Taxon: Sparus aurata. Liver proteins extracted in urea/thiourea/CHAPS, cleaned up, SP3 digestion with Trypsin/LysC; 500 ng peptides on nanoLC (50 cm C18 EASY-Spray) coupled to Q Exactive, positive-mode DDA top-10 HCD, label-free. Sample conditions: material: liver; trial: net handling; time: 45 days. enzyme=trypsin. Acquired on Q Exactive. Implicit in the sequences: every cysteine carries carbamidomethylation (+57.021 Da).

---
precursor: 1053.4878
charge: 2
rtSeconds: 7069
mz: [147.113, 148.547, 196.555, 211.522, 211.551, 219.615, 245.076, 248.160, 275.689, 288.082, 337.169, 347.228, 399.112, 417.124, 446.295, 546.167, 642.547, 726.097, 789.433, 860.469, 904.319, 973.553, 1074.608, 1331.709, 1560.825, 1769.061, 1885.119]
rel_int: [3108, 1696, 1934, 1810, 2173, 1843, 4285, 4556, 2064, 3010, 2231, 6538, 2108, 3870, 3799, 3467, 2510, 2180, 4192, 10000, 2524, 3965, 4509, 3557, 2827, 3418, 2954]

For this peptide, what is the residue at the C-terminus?
Lysine [K].

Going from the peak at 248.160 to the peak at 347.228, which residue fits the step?
Peak-to-peak difference 99.068; matches valine (V), residue mass 99.068.

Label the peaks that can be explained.
y1 at 147.113, int. DE at 245.076, y2 at 248.160, int. GDD at 288.082, y3 at 347.228, b4-18 at 399.112, b4 at 417.124, y4 at 446.295, b5 at 546.167, y7 at 789.433, y8 at 860.469, b8 at 904.319, y9 at 973.553, y10 at 1074.608, y12 at 1331.709

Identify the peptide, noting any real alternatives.
(ac)-SGDDETQEQTIADDLVVTK
ID confidence: firm, 99%
Could also be: nothing close

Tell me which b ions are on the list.
b4, b5 and b8.